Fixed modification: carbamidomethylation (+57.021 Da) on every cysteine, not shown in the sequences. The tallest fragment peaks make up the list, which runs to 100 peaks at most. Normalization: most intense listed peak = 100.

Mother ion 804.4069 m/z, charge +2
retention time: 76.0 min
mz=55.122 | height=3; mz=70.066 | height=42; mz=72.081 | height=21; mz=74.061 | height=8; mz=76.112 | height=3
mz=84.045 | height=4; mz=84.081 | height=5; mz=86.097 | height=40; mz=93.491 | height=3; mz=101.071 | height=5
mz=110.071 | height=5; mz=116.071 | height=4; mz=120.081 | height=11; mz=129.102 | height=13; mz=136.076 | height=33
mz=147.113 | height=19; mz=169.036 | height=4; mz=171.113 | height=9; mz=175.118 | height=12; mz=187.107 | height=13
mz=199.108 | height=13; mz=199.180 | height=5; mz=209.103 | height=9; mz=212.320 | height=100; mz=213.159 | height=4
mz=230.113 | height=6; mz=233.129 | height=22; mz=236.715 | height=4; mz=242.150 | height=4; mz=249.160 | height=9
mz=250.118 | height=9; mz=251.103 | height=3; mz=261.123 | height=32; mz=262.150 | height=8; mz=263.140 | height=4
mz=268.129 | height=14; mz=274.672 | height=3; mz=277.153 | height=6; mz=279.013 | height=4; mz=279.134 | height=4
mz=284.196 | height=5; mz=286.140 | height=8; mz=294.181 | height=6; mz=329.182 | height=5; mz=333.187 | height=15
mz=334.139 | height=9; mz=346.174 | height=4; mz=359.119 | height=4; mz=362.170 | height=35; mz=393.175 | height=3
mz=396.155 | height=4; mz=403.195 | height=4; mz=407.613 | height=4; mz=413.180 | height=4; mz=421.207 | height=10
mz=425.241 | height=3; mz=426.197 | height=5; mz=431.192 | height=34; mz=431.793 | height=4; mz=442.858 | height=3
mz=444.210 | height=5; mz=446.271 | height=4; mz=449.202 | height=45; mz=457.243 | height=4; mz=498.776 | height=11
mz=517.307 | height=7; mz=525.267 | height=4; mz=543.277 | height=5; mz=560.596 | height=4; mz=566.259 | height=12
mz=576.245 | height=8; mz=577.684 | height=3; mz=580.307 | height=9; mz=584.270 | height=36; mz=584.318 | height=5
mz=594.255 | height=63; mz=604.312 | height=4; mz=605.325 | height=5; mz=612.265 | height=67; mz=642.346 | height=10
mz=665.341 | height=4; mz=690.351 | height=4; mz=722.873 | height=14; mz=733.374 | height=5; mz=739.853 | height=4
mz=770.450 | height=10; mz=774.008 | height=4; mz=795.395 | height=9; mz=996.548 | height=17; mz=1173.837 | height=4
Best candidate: YPTSYPEGPVALASR [very high]
Molecular formula: C73H110N18O23
Precursor mass error: +0.1 ppm
Matched intensity: 62%
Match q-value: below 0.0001
Observed mass: 1606.799 Da
Peaks accounted for: 175.118 = y1; 262.150 = y2; 333.187 = y3; 446.271 = y4; 517.307 = y5; 770.450 = y8; 996.548 = y10; 498.776 = y10^2; 580.307 = y11^2; 722.873 = y14^2; 261.123 = b2; 362.170 = b3; 449.202 = b4; 612.265 = b5; 665.341 = y13-H2O^2; 431.192 = b4-H2O; 594.255 = b5-H2O; 233.129 = a2; 421.207 = a4; 584.270 = a5; 795.395 = precursor-H2O^2; 171.113 = internal-VA; 199.108 = internal-PT; 251.103 = internal-SY; 268.129 = internal-PTS-H2O; 284.196 = internal-VAL; 286.140 = internal-PTS; 70.066 = imm. P; 72.081 = imm. V; 74.061 = imm. T; 84.045 = imm. E-H2O; 86.097 = imm. L/I; 136.076 = imm. Y

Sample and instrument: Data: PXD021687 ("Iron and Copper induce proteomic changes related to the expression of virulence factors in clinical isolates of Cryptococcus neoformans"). The sample was sourced from Cryptococcus neoformans VNI. Sample details: strain: clinical isolate 2807 (VNI); material: cytoplasmic protein extract of yeast cells; medium: minimal medium. Cleavage enzyme: trypsin. The instrument was Q Exactive HF.